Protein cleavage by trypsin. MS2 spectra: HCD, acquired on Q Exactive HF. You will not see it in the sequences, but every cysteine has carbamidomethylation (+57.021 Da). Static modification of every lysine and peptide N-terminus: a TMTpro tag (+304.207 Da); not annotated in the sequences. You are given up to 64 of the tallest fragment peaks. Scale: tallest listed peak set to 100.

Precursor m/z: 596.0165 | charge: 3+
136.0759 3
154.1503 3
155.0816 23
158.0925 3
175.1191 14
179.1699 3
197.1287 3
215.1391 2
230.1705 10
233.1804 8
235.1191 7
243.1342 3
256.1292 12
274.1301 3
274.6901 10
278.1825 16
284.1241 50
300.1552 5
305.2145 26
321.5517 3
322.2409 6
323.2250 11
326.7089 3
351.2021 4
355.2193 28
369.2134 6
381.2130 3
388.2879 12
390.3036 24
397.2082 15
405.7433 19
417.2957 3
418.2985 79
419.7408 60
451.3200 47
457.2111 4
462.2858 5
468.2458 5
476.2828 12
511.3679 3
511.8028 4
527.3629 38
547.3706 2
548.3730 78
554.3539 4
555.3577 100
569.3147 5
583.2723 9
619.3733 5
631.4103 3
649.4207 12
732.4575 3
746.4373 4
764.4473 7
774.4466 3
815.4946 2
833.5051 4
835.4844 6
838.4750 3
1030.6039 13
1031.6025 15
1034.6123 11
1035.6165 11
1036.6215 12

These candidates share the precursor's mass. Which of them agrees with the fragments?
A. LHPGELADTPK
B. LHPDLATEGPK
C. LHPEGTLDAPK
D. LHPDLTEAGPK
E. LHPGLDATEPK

A

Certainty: confident
Annotated peaks: 155.08 int. PG | 215.14 int. EL-28 | 235.12 int. HP | 243.13 int. EL | 274.69 y2^2 | 278.18 b2^2 | 284.12 int. PGE | 300.16 int. GEL | 305.21 intact tag | 326.71 b3^2 | 355.22 b4^2 | 390.30 a1 | 397.21 int. PGEL | 418.30 b1 | 419.74 b5^2 | 451.32 y1 | 468.25 int. PGELA | 476.28 b6^2 | 511.80 b7^2 | 527.36 a2 | 548.37 y2 | 555.36 b2 | 569.31 b8^2 | 583.27 int. PGELAD | 631.41 y3-18 | 649.42 y3 | 746.44 y4-18 | 764.45 y4 | 835.48 y5 | 838.48 b5